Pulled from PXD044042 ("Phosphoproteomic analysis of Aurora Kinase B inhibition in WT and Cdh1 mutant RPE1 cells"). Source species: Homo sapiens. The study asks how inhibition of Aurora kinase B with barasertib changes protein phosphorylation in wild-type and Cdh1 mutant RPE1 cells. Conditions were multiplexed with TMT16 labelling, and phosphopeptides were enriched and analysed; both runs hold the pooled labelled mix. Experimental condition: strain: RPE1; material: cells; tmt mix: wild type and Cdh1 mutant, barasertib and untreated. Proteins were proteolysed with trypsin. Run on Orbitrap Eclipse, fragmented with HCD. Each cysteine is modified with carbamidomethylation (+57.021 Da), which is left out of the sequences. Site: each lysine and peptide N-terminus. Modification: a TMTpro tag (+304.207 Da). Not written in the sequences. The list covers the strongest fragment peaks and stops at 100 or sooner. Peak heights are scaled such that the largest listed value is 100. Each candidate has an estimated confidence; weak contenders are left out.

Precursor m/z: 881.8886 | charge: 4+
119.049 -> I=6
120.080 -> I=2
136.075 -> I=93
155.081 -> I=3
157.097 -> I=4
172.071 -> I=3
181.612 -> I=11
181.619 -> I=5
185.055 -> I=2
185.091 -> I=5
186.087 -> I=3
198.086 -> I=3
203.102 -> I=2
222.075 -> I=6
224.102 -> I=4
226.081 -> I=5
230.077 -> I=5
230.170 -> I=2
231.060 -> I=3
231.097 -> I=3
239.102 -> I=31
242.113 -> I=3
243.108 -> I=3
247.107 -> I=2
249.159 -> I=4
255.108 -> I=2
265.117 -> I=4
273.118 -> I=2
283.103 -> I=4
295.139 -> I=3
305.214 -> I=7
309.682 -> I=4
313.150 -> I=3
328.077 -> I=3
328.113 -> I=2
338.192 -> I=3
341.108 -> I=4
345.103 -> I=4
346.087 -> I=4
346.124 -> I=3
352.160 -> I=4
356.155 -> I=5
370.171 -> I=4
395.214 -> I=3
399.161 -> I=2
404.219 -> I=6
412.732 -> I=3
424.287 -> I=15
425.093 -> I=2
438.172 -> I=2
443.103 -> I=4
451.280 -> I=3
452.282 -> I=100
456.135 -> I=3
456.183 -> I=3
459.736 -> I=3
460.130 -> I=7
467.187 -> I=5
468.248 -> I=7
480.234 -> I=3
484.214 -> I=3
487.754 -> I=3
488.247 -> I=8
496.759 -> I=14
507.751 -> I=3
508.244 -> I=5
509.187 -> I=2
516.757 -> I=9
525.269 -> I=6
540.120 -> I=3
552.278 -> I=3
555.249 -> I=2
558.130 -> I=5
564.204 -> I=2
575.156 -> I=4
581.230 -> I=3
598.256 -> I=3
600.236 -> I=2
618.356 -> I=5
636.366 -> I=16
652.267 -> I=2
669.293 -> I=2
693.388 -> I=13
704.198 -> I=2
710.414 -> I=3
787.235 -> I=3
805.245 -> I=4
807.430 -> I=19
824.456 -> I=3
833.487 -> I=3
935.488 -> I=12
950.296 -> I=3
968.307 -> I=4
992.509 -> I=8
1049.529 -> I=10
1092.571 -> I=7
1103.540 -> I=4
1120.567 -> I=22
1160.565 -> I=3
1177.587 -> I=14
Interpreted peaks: 120.080 Imm-F | 136.075 Imm-Y | 155.081 int(GP) | 157.097 int(PS-CO) | 172.071 int(GN) | 185.091 int(PS) | 186.087 int(QG) | 203.102 int(TE-CO) | 224.102 int(PSG-H2O) | 230.077 int(DN) | 231.060 int(DD) | 231.097 int(TE) | 239.102 y2+ | 242.113 int(PSG) | 243.108 int(NQ) | 247.107 int(YT-H2O) | 255.108 int(SQG-H2O) | 265.117 int(YT) | 273.118 int(SQG) | 295.139 int(PSQ-H2O) | 305.214 intact tag | 313.150 int(PSQ) | 328.113 int(TED-H2O) | 345.103 int(DND) | 346.087 int(DDD) | 346.124 int(TED) | 356.155 int(PSGN) | 370.171 int(GPSQ) | 424.287 a1+ | 452.282 b1+ | 460.130 int(DNDD) | 484.214 int(PSGNQ) | 509.187 int(YTED) | 618.356 b3-H2O+ | 636.366 b3+ | 693.388 b4+ | 807.430 b5+ | 935.488 b6+ | 992.509 b7+ | 1049.529 b8+ | 1092.571 a9+ | 1103.540 b9-NH3+ | 1120.567 b9+ | 1160.565 b10-NH3+ | 1177.587 b10+
First choice: FPSGNQGGAGPSQGSGGGTGGSVYTEDNDDDLYG
ID confidence: 90%
Next best: -
Modified residues: only the fixed ones
Theoretical neutral mass: 3523.5208 Da
Share of listed intensity explained: 68%
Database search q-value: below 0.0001
Protein match: Transitional endoplasmic reticulum ATPase (VCP, P55072)
Taxon: Homo sapiens
Residues whose order the peaks leave open: P2-S3, P11-L32, Y33-G34